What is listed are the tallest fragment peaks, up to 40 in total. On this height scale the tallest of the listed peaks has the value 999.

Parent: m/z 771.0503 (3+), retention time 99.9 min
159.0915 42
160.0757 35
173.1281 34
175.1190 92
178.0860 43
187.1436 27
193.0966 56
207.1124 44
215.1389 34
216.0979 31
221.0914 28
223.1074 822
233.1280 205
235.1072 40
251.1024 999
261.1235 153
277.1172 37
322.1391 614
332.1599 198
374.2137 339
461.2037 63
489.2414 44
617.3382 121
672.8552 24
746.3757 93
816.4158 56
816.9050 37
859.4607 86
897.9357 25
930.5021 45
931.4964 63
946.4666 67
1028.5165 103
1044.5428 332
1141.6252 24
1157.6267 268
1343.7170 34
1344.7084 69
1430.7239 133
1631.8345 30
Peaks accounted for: 251.1024 = b2; 223.1074 = a2; 322.1391 = b3; 374.2137 = y3; 1044.5428 = y9; 1157.6267 = y10; 233.1280 = int PY-CO; 332.1599 = int PYA; 261.1235 = int PY; 1430.7239 = y12; 617.3382 = y5; 746.3757 = y6; 175.1190 = y1; 859.4607 = y7; 461.2037 = int PYAE; 930.5021 = y8; 489.2414 = y4; 207.1124 = int YA-CO; 159.0915 = immonium W; 235.1072 = int YA; 1343.7170 = y11
Proposed peptide: SYAVPYAESWLNALEKDAQR
Chance of being right: 99%
Modifications: none
Molecular formula: C104H155N27O33
Calculated monoisotopic mass: 2310.1281 Da
Precursor mass error: +0.4 ppm
Matched intensity: 85%
Organism: Priestia megaterium
Precursor neutral mass: 2310.129 Da

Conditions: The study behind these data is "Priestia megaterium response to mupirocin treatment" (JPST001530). Species: Priestia megaterium NBRC 15308 = ATCC 14581. Sample conditions: strain: NBRC 15308 (ATCC 14581). Proteins were proteolysed with trypsin. Instrument | Q Exactive.